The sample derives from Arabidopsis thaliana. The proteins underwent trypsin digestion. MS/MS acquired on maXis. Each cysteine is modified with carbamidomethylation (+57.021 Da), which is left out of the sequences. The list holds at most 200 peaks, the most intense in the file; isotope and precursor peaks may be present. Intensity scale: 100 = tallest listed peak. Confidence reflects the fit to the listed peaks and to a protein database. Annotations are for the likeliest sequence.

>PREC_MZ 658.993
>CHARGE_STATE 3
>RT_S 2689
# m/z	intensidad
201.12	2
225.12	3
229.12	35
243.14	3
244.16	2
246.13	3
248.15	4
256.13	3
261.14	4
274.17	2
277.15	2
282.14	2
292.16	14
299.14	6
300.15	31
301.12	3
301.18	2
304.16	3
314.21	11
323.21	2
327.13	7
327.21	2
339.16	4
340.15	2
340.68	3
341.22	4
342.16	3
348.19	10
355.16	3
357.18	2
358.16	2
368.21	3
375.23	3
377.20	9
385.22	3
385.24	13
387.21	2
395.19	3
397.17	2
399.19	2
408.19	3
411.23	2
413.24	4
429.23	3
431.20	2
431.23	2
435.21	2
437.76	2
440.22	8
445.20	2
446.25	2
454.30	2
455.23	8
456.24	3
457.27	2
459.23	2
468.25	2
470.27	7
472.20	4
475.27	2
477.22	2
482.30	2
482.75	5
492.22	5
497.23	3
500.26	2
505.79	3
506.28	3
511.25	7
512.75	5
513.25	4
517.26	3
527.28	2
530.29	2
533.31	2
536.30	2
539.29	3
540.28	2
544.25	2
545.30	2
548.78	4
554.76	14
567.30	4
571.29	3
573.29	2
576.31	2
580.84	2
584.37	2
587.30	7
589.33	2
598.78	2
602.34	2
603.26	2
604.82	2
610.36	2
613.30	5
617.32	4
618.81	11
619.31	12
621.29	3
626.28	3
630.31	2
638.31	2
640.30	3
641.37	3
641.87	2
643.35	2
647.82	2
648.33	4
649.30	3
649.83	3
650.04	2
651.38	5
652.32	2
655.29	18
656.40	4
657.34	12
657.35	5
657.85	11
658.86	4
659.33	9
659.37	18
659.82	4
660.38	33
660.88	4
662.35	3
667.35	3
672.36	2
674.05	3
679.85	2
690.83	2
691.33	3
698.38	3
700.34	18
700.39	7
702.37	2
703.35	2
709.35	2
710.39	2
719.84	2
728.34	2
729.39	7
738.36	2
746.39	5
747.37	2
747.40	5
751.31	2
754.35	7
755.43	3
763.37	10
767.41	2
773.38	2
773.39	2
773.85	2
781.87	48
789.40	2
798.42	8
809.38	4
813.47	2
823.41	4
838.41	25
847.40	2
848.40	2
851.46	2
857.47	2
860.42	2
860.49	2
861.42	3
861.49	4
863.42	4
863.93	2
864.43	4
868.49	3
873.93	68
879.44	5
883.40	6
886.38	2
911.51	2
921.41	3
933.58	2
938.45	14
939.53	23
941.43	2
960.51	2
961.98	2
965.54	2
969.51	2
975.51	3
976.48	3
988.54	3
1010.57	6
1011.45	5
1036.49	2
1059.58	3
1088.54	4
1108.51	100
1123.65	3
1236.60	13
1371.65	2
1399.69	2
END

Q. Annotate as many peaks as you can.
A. 201.12 (a(2)); 229.12 (b(2)); 277.15 (int. IY); 282.14 (b(3)-H2O); 292.16 (int. YK); 299.14 (int. YY-CO); 300.15 (b(3)); 327.13 (int. YY); 339.16 (int. QEV-H2O); 348.19 (int. AIY); 355.16 (int. PQE); 357.18 (int. QEV); 377.20 (y(3)); 385.24 (a(4)); 413.24 (b(4)); 440.22 (int. IYY); 455.23 (int. YYK); 456.24 (int. YYK isotope); 492.22 (y(4)); 554.76 (y(9) 2+); 576.31 (b(5)); 618.81 (y(10) 2+); 619.31 (y(10) 2+ isotope); 655.29 (y(5)); 691.33 (y(11)-H2O 2+); 700.34 (y(11) 2+); 754.35 (y(6)); 781.87 (y(12) 2+); 838.41 (y(13) 2+); 873.93 (y(14) 2+); 883.40 (y(7)); 938.45 (y(15) 2+); 1011.45 (y(8)); 1108.51 (y(9)); 1236.60 (y(10))

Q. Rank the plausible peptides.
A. VEAIYYKPQEVYDAMR (high, 99%)

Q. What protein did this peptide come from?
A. Eukaryotic translation initiation factor 3 subunit C (TIF3C1, O49160), residues 419 to 434 (other genes whose proteins hold it: 3).